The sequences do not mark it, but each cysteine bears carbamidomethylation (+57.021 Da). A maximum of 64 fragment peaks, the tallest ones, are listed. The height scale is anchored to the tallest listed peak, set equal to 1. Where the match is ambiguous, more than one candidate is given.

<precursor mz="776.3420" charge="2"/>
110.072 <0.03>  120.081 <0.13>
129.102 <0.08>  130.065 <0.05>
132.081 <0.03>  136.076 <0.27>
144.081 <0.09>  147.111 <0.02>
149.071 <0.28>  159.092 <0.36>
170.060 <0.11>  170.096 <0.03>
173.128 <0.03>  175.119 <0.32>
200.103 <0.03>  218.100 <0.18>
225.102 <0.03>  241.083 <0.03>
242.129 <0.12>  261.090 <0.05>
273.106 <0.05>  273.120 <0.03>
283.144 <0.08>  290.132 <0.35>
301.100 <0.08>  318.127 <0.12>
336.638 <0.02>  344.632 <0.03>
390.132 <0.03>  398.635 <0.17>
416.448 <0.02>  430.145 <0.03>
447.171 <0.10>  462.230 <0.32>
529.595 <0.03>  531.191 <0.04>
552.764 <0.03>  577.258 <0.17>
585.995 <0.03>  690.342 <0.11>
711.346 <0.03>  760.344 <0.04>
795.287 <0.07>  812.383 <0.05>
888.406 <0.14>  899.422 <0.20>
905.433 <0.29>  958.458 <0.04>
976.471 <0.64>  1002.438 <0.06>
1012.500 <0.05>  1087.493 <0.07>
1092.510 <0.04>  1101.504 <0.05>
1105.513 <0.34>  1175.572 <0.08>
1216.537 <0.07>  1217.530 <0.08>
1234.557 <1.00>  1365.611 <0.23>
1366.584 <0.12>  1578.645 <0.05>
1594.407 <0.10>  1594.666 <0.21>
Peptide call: WMEEAQSLDTADR
Estimated confidence: 0.99
PTMs: none
Elemental formula: C64H98N18O25S
Theoretical neutral mass: 1550.6671 Da
Precursor error: +1.5 ppm
Bonds covered: 8 of 12
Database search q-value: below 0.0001
Organism: Schistosoma mansoni
Observed mass: 1550.669 Da
Assignments:
110.072 <0.03>[none]  120.081 <0.13>[none]
129.102 <0.08>[none]  130.065 <0.05>[none]
132.081 <0.03>[none]  136.076 <0.27>[none]
144.081 <0.09>[none]  147.111 <0.02>[none]
149.071 <0.28>[none]  159.092 <0.36>[imm W]
170.060 <0.11>[none]  170.096 <0.03>[none]
173.128 <0.03>[none]  175.119 <0.32>[y1]
200.103 <0.03>[internal-AQ]  218.100 <0.18>[none]
225.102 <0.03>[none]  241.083 <0.03>[none]
242.129 <0.12>[none]  261.090 <0.05>[internal-ME]
273.106 <0.05>[none]  273.120 <0.03>[y2-NH3]
283.144 <0.08>[none]  290.132 <0.35>[a2]
301.100 <0.08>[none]  318.127 <0.12>[b2]
336.638 <0.02>[none]  344.632 <0.03>[none]
390.132 <0.03>[internal-MEE]  398.635 <0.17>[none]
416.448 <0.02>[none]  430.145 <0.03>[none]
447.171 <0.10>[b3]  462.230 <0.32>[y4]
529.595 <0.03>[none]  531.191 <0.04>[none]
552.764 <0.03>[none]  577.258 <0.17>[y5]
585.995 <0.03>[none]  690.342 <0.11>[y6]
711.346 <0.03>[none]  760.344 <0.04>[y7-NH3]
795.287 <0.07>[none]  812.383 <0.05>[none]
888.406 <0.14>[y8-NH3]  899.422 <0.20>[none]
905.433 <0.29>[y8]  958.458 <0.04>[y9-H2O]
976.471 <0.64>[y9]  1002.438 <0.06>[none]
1012.500 <0.05>[none]  1087.493 <0.07>[y10-H2O]
1092.510 <0.04>[none]  1101.504 <0.05>[none]
1105.513 <0.34>[y10]  1175.572 <0.08>[none]
1216.537 <0.07>[y11-H2O]  1217.530 <0.08>[y11-NH3]
1234.557 <1.00>[y11]  1365.611 <0.23>[none]
1366.584 <0.12>[none]  1578.645 <0.05>[none]
1594.407 <0.10>[none]  1594.666 <0.21>[none]

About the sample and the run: The sample was taken from Schistosoma mansoni. Sample conditions: material: esophageal fragment; time: adult, 45 days after mouse infection. Proteins were subjected to digestion with trypsin.